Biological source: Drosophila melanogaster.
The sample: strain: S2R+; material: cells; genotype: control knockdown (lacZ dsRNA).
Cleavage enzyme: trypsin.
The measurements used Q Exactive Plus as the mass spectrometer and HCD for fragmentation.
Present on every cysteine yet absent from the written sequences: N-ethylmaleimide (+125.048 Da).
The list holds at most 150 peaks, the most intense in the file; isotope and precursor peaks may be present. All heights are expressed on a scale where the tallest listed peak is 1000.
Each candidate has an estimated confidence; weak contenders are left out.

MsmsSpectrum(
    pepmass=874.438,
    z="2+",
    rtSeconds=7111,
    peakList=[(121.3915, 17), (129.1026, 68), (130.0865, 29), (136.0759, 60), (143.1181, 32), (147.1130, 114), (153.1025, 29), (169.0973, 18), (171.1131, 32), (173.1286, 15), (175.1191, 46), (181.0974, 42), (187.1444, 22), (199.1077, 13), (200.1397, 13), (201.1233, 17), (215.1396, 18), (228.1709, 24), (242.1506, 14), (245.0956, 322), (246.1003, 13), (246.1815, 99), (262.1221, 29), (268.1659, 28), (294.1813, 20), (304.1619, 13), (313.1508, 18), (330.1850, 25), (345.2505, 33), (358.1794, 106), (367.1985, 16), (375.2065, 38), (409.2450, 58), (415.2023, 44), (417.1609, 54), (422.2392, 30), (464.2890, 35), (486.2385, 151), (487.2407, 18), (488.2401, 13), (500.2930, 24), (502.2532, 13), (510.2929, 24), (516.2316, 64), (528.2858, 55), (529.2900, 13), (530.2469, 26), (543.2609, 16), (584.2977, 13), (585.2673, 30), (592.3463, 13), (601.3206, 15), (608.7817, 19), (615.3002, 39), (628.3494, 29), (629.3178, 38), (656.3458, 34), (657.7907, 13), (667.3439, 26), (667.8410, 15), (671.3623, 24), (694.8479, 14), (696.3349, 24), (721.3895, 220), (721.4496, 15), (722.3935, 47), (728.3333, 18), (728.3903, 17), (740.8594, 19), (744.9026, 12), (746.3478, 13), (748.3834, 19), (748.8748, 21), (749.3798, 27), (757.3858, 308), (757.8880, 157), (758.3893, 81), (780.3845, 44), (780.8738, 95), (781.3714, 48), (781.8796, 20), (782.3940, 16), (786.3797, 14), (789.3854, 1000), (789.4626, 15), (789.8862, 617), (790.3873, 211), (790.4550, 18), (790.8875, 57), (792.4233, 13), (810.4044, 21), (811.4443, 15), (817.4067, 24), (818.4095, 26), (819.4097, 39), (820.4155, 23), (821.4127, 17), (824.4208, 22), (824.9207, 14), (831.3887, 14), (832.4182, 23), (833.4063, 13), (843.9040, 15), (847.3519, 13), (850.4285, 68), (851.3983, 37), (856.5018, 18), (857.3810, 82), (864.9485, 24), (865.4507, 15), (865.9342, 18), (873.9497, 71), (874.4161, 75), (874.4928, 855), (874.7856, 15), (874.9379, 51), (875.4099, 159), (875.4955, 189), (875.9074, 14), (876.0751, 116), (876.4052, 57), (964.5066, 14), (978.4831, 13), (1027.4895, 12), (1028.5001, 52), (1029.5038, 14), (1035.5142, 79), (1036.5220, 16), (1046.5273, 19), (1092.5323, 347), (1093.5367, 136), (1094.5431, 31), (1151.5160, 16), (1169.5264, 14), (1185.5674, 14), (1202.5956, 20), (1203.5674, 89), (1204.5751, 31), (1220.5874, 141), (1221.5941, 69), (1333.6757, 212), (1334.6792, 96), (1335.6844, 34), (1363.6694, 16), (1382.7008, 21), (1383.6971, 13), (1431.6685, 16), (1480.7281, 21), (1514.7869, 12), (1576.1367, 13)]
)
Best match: GLPM[Oxidation]LQGGQEPNTYVK (99%)
Modifications: oxidation on M4; Share of listed intensity explained: 64%; Bond coverage: 13 of 15; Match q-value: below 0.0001; Protein match: Phosphoinositide 3-kinase (Pi3K68D, Q9VTN5); Location: 1773-1788; Species: Drosophila melanogaster; Measured neutral mass: 1746.861 Da
Fragment annotation:
| m/z | ion |
|---|---|
| 129.1026 | y1-H2O |
| 130.0865 | y1-NH3 |
| 136.0759 | Y immonium |
| 143.1181 | a2 |
| 147.1130 | y1 |
| 153.1025 | b2-H2O |
| 171.1131 | b2 |
| 228.1709 | y2-H2O |
| 242.1506 | internal-LQ |
| 245.0956 | internal-PM[Oxidation] |
| 246.1003 | internal-PM[Oxidation] isotope |
| 246.1815 | y2 |
| 268.1659 | b3 |
| 313.1508 | internal-PNT |
| 358.1794 | internal-LPM[Oxidation] |
| 409.2450 | y3 |
| 415.2023 | b4 |
| 464.2890 | b5-CH4SO |
| 486.2385 | internal-PM[Oxidation]LQ |
| 487.2407 | internal-PM[Oxidation]LQ isotope |
| 500.2930 | a5 |
| 510.2929 | y4 |
| 528.2858 | b5 |
| 529.2900 | b5 isotope |
| 543.2609 | internal-PM[Oxidation]LQG |
| 592.3463 | b6-CH4SO |
| 628.3494 | a6 |
| 656.3458 | b6 |
| 667.3439 | y12++ |
| 667.8410 | y12++ isotope |
| 696.3349 | b7-NH3 |
| 721.3895 | y6 |
| 722.3935 | y6 isotope |
| 740.8594 | y13++ |
| 757.3858 | y14-CH4SO++ |
| 757.8880 | y14-CH4SO++ isotope |
| 758.3893 | y14-CH4SO++ 2nd isotope |
| 780.3845 | y14-H2O++ |
| 780.8738 | y14-NH3++ |
| 781.3714 | y14-NH3++ isotope |
| 781.8796 | y14-NH3++ 2nd isotope |
| 789.3854 | y14++ |
| 789.8862 | y14++ isotope |
| 790.3873 | y14++ 2nd isotope |
| 790.8875 | y14++ 3rd isotope |
| 832.4182 | y7-H2O |
| 833.4063 | y7-NH3 |
| 850.4285 | y7 |
| 978.4831 | y8 |
| 1027.4895 | b10 |
| 1035.5142 | y9 |
| 1036.5220 | y9 isotope |
| 1092.5323 | y10 |
| 1093.5367 | y10 isotope |
| 1094.5431 | y10 2nd isotope |
| 1203.5674 | y11-NH3 |
| 1204.5751 | y11-NH3 isotope |
| 1220.5874 | y11 |
| 1221.5941 | y11 isotope |
| 1333.6757 | y12 |
| 1334.6792 | y12 isotope |
| 1335.6844 | y12 2nd isotope |